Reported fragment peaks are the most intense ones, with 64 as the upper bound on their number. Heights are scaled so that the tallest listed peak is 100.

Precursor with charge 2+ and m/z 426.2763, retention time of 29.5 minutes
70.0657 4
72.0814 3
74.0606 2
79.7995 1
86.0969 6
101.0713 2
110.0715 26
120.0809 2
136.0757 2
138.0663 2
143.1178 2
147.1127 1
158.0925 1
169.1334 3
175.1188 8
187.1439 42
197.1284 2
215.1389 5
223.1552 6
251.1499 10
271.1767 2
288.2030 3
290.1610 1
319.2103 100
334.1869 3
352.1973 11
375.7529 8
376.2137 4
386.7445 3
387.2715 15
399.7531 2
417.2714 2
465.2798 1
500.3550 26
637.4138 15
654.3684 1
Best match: TLHVIIR
Posterior probability: 0.80
Also possible: TLHIVIR 0.20
Two adjacent residues could be the other way round.
Peaks accounted for (first sequence):
175.1188,y1
288.2030,y2
500.3550,y4
637.4138,y5
319.2103,y5 2+
375.7529,y6 2+
215.1389,b2
352.1973,b3
158.0925,y1-NH3
271.1767,y2-NH3
197.1284,b2-H2O
334.1869,b3-H2O
74.0606,a1
187.1439,a2
417.2714,precursor-H2O 2+
223.1552,internal-LH-CO
251.1499,internal-LH
72.0814,imm(V)
86.0969,imm(L/I)
110.0715,imm(H)

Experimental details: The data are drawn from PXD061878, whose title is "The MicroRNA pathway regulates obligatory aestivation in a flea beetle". The biological source of the sample is Psylliodes chrysocephalus. Sample conditions: material: whole body, adult females (pool of 4). Protein cleavage by trypsin. The measurements used Q Exactive as the mass spectrometer and HCD for fragmentation.